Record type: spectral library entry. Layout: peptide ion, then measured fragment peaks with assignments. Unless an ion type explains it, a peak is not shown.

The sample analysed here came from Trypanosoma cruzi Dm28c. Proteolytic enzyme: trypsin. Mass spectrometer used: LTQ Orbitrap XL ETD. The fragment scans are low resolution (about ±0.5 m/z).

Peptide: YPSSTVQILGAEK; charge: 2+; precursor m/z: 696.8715
Peak: 233.20, Intensity: 11.0 "a2"
Peak: 404.26, Intensity: 33.1 "y4"
Peak: 517.42, Intensity: 27.9 "y5"
Peak: 518.45, Intensity: 10.9 "y5 isotope"
Peak: 615.59, Intensity: 100.0 "y12++"
Peak: 758.53, Intensity: 33.9 "y7"
Peak: 759.50, Intensity: 10.7 "y7 isotope"
Peak: 857.58, Intensity: 31.3 "y8"
Peak: 858.57, Intensity: 14.6 "y8 isotope"
Peak: 958.64, Intensity: 20.8 "y9"
Peak: 1045.75, Intensity: 15.0 "y10"
Peak: 1132.69, Intensity: 44.4 "y11"
Peak: 1133.61, Intensity: 19.6 "y11 isotope"
Match probability: 99%